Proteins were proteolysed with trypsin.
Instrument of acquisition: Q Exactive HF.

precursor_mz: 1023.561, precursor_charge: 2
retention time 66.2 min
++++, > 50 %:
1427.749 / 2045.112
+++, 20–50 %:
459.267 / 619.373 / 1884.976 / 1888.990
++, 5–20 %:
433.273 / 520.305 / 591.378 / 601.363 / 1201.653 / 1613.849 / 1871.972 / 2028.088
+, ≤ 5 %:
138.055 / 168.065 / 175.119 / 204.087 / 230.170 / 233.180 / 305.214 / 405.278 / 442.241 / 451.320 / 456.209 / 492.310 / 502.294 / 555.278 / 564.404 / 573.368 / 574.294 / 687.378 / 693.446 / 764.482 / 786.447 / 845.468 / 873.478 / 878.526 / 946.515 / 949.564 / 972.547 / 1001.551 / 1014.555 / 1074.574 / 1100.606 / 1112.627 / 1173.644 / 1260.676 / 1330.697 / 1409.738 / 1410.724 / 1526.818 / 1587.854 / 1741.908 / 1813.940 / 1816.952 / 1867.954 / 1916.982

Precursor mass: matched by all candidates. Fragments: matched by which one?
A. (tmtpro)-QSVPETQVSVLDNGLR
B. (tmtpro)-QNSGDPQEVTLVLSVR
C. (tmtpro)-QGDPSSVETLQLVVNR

A.

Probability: 0.99
Ion assignments:
* 175.119 = y1
* 305.214 = whole tag
* 405.278 = a1
* 433.273 = b1
* 442.241 = y4-NH3
* 456.209 = PETQ internal
* 459.267 = y4
* 492.310 = a2
* 502.294 = b2-H2O
* 520.305 = b2
* 555.278 = PETQV internal
* 574.294 = y5
* 591.378 = a3
* 601.363 = b3-H2O
* 619.373 = b3
* 687.378 = y6
* 786.447 = y7
* 845.468 = b5
* 873.478 = y8
* 946.515 = b6
* 972.547 = y9
* 1014.555 = precursor-H2O^2
* 1074.574 = b7
* 1100.606 = y10
* 1173.644 = b8
* 1201.653 = y11
* 1260.676 = b9
* 1330.697 = y12
* 1409.738 = y13-H2O
* 1410.724 = y13-NH3
* 1427.749 = y13
* 1526.818 = y14
* 1587.854 = b12
* 1613.849 = y15